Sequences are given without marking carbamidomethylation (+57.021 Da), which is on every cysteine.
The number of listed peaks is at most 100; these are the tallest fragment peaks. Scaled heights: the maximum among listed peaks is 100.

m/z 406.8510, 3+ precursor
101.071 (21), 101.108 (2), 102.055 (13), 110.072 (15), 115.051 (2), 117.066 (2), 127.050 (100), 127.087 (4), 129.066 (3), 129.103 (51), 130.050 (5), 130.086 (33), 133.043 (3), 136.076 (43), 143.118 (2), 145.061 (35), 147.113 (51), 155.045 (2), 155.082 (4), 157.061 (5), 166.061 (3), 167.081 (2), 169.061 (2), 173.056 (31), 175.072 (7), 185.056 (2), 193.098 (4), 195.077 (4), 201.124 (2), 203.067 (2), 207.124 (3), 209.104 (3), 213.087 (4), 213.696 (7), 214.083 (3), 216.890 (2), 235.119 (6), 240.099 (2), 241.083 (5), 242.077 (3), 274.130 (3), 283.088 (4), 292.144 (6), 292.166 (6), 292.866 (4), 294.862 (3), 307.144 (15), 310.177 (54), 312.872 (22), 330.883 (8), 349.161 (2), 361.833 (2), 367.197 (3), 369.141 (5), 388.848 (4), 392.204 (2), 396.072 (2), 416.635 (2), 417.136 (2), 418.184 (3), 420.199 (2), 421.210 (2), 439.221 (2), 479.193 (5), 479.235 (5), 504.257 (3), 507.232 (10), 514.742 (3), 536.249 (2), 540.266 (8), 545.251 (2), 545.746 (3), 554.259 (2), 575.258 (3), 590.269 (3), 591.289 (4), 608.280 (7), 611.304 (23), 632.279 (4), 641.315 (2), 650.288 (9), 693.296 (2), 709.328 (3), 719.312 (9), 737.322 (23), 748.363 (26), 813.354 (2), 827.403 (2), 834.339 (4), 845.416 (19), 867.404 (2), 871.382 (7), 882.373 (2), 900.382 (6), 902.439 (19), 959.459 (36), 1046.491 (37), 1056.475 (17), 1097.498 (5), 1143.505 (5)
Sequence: GDSGGPHATEYK
Probability: 99%
Modifications: none
Formula: C51H75N15O20
Precursor mass error: -0.1 ppm
Bond coverage: 10 of 11
Neutral mass: 1217.531 Da
Marked peaks: y1 +K at 147.113, y2 +Y at 310.177, y3 +E at 439.221, y4 +T at 540.266, y5 +A at 611.304, y6 +H at 748.363, y7 +P at 845.416, y8 +G at 902.439, y9 +G at 959.459, y10 +S at 1046.491, b2 +GD at 173.056, y1-H2O at 129.103, y1-NH3 at 130.086, y2-H2O at 292.166, y3-H2O at 421.210, y7-H2O at 827.403, y10-H2O(2+) at 514.742, y11-H2O at 1143.505, b2-H2O at 155.045, b3-H2O at 242.077, a2 at 145.061, int(GG) at 115.051, int(GP-CO) at 127.087, int(GP) at 155.082, int(DS-CO) at 175.072, int(DS-H2O) at 185.056, int(DS) at 203.067, int(PH-CO) at 207.124, int(HA) at 209.104, int(PH) at 235.119, int(GGPH) at 349.161, int(PHATE) at 536.249, imm. K at 101.108, imm. E at 102.055, imm. H at 110.072, imm. Y at 136.076

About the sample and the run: Species: Xenopus laevis. Cleaved with trypsin. Which instrument? Q Exactive HF-X. Processing: isotope clusters collapsed and converted to charge 1; other peaks left as measured.